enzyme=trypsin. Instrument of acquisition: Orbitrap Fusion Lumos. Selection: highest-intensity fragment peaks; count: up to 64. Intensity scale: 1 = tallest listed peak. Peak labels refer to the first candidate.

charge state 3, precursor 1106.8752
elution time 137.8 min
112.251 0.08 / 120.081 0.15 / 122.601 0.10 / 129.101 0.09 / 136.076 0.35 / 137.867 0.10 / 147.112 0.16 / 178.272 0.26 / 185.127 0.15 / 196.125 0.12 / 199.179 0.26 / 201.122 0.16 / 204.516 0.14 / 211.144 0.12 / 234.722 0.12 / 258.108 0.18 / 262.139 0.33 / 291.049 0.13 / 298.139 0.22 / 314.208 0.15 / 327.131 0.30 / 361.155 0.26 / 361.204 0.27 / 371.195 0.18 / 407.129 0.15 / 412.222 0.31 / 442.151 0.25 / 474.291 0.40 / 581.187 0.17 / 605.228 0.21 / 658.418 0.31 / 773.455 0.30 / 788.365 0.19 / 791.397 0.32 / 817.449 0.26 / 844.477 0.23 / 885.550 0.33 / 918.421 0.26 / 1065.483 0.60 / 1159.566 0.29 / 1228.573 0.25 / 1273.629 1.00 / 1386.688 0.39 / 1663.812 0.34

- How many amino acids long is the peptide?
  A total of 29 residues.

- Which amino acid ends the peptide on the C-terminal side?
  Lysine (K).

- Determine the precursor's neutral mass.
  Taking the proton mass 1.00728 off the m/z and then multiplying by 3 gives 3317.604 Da.

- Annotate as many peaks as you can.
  [(147.112, "y1"), (262.139, "y2"), (361.204, "y3"), (474.291, "y4"), (658.418, "y6"), (773.455, "y7"), (844.477, "y8"), (1159.566, "y11"), (1273.629, "y12"), (1386.688, "y13"), (1663.812, "y15"), (314.208, "b3"), (918.421, "b8"), (1065.483, "b9"), (1228.573, "b10"), (129.101, "y1-H2O"), (199.179, "a2"), (185.127, "internal-AI"), (201.122, "internal-LS"), (258.108, "internal-AAD"), (327.131, "internal-PND"), (371.195, "internal-ADAI"), (120.081, "Imm-F"), (136.076, "Imm-Y")]

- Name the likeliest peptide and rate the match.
  ILSPNDDYFYQSIVNYINDEAADAILVDK [firm, 99%]

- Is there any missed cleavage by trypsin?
  No missed cleavages.

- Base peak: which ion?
  At m/z 1273.629: y12, corresponding to the last 12 residues (NDEAADAILVDK), charge 1+.

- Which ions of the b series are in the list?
  b3, b8, b9 and b10.

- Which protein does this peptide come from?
  ATP-dependent helicase/nuclease subunit A (addA, Q99VC3), residues 650 to 678.